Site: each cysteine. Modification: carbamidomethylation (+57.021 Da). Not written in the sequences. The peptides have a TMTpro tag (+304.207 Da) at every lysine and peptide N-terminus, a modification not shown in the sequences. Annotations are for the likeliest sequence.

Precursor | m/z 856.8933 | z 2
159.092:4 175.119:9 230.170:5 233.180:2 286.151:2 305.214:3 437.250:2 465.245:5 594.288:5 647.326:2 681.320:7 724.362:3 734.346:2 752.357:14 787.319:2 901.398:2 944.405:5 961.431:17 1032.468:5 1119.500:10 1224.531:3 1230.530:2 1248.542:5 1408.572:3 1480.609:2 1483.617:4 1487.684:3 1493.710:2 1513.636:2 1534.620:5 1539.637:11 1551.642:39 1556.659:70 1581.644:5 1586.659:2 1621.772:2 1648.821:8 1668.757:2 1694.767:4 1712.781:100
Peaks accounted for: 159.092 imm(W), 175.119 y1, 286.151 y2-NH3, 305.214 intact tag, 437.250 a1, 465.245 b1, 594.288 b2, 647.326 y5, 681.320 b3, 724.362 a4, 734.346 b4-H2O, 752.357 b4, 944.405 y8-NH3, 961.431 y8, 1032.468 y9, 1119.500 y10, 1224.531 b9, 1230.530 y11-H2O, 1248.542 y11, 1712.781 parent
Hits:
#1 CESAPGCGTWQR (secure)
Mods: only the fixed ones
Formula: C64[13C]7H110N20[15N]2O23S2
Bond coverage: 7 of 11
From protein: Calnexin (CANX, A0A9F5N0B8)

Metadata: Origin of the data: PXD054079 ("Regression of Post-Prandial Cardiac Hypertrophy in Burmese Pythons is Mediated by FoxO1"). The sample analysed here came from Python bivittatus. The sample: material: heart ventricle tissue; mixed: pooled feeding timepoints (TMT multiplex). For digestion, trypsin was used. Source instrument: Q Exactive HF-X. Charge deconvolution was applied to those fragments whose charge was readable.